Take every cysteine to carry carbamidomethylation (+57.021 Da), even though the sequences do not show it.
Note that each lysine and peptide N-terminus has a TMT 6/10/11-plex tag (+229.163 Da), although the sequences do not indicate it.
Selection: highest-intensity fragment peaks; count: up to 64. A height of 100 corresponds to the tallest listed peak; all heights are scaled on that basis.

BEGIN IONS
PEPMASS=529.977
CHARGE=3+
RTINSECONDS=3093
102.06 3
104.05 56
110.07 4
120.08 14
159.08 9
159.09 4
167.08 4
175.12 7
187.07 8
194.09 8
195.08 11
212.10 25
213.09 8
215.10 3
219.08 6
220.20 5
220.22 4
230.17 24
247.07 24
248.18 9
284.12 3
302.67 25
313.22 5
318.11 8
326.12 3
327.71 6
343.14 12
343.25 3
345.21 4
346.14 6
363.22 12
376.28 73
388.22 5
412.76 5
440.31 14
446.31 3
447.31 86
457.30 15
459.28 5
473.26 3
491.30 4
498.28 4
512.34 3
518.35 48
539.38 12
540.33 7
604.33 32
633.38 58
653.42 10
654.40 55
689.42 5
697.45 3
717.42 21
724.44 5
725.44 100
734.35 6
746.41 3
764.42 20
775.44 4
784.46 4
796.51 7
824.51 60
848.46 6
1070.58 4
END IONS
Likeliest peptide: PLVDAVMDAAK 0.99
Modifications: only the fixed ones
Elemental formula: C65[13C]8H124N14[15N]2O20S
Calculated mass: 1586.9108 Da
Matched intensity: 68%
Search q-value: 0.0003
Neutral mass: 1586.909 Da
What each peak is:
725.44 → b5
447.31 → y2
376.28 → y1
824.51 → b6
633.38 → y4
104.05 → imm M
654.40 → b4
518.35 → y3
247.07 → internal-MD
230.17 → intact tag
764.42 → y5
440.31 → b2
539.38 → b3
159.08 → internal-DA-CO
318.11 → internal-MDA
187.07 → internal-DA
796.51 → a6
219.08 → internal-MD-CO
346.14 → internal-VMD
1070.58 → b8
746.41 → y5-H2O
215.10 → internal-VD
697.45 → a5

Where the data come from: Source species: Oceanidesulfovibrio marinus. Experimental condition: run type: fraction series; strain: CS1; material: cells. The proteins were cleaved with trypsin. Precursors were fragmented using HCD; instrument: Q Exactive Plus.